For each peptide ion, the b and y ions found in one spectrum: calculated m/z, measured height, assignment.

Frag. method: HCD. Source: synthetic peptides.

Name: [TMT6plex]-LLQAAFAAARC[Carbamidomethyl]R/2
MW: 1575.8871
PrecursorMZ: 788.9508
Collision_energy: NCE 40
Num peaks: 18
175.119 37 y1
335.150 11 y2
343.254 100 b1
456.338 42 b2
584.397 43 b3
617.827 3 y11++
621.880 11 b10++
655.434 30 b4
701.895 5 b11++
726.471 38 b5
873.540 23 b6
922.468 6 y8
944.577 17 b7
993.505 9 y9
1015.614 11 b8
1086.651 6 b9
1121.563 8 y10
1234.647 8 y11

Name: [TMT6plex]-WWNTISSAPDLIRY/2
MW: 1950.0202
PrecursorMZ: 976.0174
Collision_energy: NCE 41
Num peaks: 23
182.081 2 y1
338.182 16 y2
416.250 100 b1
451.266 7 y3
564.350 94 y4
602.329 22 b2
679.377 3 y5
716.372 33 b3
776.430 11 y6
817.419 32 b4
847.467 7 y7
885.480 3 b13++
930.503 12 b5
934.499 6 y8
1017.536 7 b6
1021.531 11 y9
1104.568 7 b7
1134.615 7 y10
1175.605 5 b8
1235.663 6 y11
1349.706 7 y12
1387.684 3 b10
1535.785 4 y13

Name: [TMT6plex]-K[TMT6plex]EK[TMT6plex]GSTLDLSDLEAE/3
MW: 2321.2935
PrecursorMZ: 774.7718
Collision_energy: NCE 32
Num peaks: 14
148.060 22 y1
219.098 26 y2
358.739 2 b2++
537.368 2 b3++
587.428 2 b1
609.395 4 b5++
659.919 6 b6++
716.471 7 b2
773.974 43 b8++
830.516 11 b9++
874.032 9 b10++
931.546 100 b11++
988.088 17 b12++
1052.609 17 b13++

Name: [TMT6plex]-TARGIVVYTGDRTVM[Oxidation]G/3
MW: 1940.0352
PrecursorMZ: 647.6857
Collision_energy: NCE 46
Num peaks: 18
223.075 15 y2
279.682 71 b3++
308.192 34 b4++
322.143 7 y3
331.218 27 b1
364.734 31 b5++
402.255 34 b2
414.269 59 b6++
463.803 75 b7++
545.335 42 b8++
595.858 17 b9++
615.378 10 b4
624.369 19 b10++
681.883 100 b11++
728.462 12 b5
827.530 22 b6
926.598 17 b7
1089.662 12 b8

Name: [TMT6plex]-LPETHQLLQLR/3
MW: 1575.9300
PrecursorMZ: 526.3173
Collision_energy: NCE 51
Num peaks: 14
175.119 36 y1
288.203 7 y2
343.254 100 b1
404.232 3 b5++
416.262 6 y3
440.307 7 b2
468.261 3 b6++
529.346 12 y4
569.350 40 b3
642.430 21 y5
670.397 15 b4
770.488 10 y6
807.456 1 b5
907.547 1 y7

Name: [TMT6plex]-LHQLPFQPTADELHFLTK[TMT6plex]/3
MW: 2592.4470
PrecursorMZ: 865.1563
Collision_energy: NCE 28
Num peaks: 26
343.254 20 b1
376.276 29 y1
437.771 75 y5++
477.323 54 y2
480.313 14 b2
494.313 15 y6++
547.321 33 b7++
558.834 19 y7++
590.407 93 y3
608.372 27 b3
616.348 12 y8++
721.456 90 b4
737.476 100 y4
739.404 15 b11++
750.917 66 y11++
803.925 78 b12++
860.467 28 b13++
874.535 79 y5
928.996 95 b14++
937.006 72 y14++
993.549 15 y15++
1002.531 58 b15++
1059.073 23 b16++
1093.636 44 b7
1500.826 17 y11
1719.927 19 b13

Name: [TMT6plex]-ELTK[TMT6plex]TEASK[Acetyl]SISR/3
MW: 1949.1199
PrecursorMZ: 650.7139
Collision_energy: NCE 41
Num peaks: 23
175.119 98 y1
262.151 20 y2
359.213 100 b1
375.235 12 y3
462.267 21 y4
465.805 19 b4++
472.297 38 b2
516.329 14 b5++
573.345 22 b3
580.850 54 b6++
616.369 39 b7++
632.373 14 y5
659.885 32 b8++
689.399 14 y10++
719.405 21 y6
739.922 18 y11++
744.937 25 b9++
788.453 23 b10++
790.442 44 y7
796.464 25 y12++
888.511 18 b12++
919.484 20 y8
1020.532 28 y9

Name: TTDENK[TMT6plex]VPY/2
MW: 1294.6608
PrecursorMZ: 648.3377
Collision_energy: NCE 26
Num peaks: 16
182.081 1 y1
203.103 5 b2
279.134 82 y2
318.130 3 b3
378.202 4 y3
447.172 2 b4
459.740 18 b6++
509.274 10 b7++
557.801 3 b8++
561.215 1 b5
735.460 3 y4
849.503 6 y5
918.473 22 b6
978.546 3 y6
1017.541 100 b7
1093.573 8 y7

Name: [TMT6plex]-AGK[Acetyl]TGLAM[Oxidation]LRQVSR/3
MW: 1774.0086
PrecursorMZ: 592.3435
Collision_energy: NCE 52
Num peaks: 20
175.119 100 y1
262.151 29 y2
264.671 12 b3++
301.207 34 b1
315.195 17 b4++
323.193 9 y5++
343.705 31 b5++
358.229 26 b2
361.219 20 y3
379.735 18 y6++
435.766 2 b7++
453.253 2 y7++
489.278 43 y4
528.334 72 b3
629.382 38 b4
645.379 3 y5
686.403 95 b5
757.440 4 b12++
799.488 26 b6
870.525 14 b7

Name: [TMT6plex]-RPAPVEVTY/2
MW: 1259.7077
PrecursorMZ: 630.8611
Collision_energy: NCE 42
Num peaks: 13
182.081 33 y1
283.129 23 y2
326.211 28 b4++
375.745 25 b5++
386.271 27 b1
440.266 100 b6++
489.800 9 b7++
540.324 2 b8++
554.361 9 b3
651.414 5 b4
750.482 15 b5
879.525 74 b6
978.593 3 b7